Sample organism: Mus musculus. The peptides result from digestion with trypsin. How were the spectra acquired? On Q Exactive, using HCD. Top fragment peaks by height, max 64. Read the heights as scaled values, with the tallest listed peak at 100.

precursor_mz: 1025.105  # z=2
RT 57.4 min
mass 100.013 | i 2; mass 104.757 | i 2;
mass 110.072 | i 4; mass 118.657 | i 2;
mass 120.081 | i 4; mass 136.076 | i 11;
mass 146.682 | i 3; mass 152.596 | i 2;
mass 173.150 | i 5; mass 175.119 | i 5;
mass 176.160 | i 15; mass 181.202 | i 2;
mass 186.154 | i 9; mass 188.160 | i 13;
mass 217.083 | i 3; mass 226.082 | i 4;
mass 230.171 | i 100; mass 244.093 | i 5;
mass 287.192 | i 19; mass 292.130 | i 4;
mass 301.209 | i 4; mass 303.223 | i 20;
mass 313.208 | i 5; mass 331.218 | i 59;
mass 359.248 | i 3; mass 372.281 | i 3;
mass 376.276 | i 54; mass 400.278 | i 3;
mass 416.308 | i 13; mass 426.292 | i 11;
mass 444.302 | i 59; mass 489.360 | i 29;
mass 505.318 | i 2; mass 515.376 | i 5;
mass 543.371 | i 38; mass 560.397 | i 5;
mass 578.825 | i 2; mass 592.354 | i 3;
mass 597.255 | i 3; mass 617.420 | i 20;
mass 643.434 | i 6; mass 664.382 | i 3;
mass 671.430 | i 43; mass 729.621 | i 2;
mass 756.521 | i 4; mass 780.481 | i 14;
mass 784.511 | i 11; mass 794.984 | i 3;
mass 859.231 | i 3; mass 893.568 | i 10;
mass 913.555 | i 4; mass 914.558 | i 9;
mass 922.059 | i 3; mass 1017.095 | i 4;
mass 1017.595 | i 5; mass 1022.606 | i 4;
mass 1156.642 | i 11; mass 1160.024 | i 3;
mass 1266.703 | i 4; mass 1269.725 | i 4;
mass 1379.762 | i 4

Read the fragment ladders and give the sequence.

Converting the precursor at m/z 1025.105 (2+) to neutral mass gives 2048.195 Da.

y ions in order from the C-terminus, measured from water plus a proton (19.018):
y1 376.276: +357.258 = K(+229.16)
y2 489.360: +113.084 = L/I
y3 617.420: +128.060 = Q
y4 780.481: +163.061 = Y
y5 893.568: +113.087 = L/I
y6 1022.606: +129.038 = E
Delta (MH+ - last y): 1026.60 = a gap, left open

b ladder, read from the N-terminal end, beginning with a proton (1.007):
b1 331.218: +330.211 = T with the terminal +229.16
b2 444.302: +113.084 = L/I
b3 543.371: +99.069 = V
b4 671.430: +128.059 = Q
b5 784.511: +113.081 = L/I
b6 913.555: +129.044 = E
b8 1156.642: +243.087 = tentatively D + Q, or E + N, or G + W, order unknown
b9 1269.725: +113.083 = L/I

The complement of y 1022.606 lies 114.05 from b 913.555: N

The spectrum matches [TMT6plex]-TIVQLENEIYQIK[TMT6plex], whose calculated mass is 2048.192 Da. Telling L from I takes more than these masses.

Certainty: 0.99
Labelled peaks: y1 +K[TMT6plex] (376.276), y2 +I (489.360), y3 +Q (617.420), y4 +Y (780.481), y5 +I (893.568), y6 +E (1022.606), b1 +[TMT6plex]-T (331.218), b2 +I (444.302), b3 +V (543.371), b4 +Q (671.430), b5 +L (784.511), b6 +E (913.555), b8 +NE (1156.642), b9 +I (1269.725), y1-NH3 (359.248), b2-H2O (426.292), a1 (303.223), a2 (416.308), a3 (515.376), a4 (643.434), a5 (756.521), internal EN-H2O (226.082), internal EN (244.093), internal YQ (292.130), immonium Y (136.076), whole tag (230.171)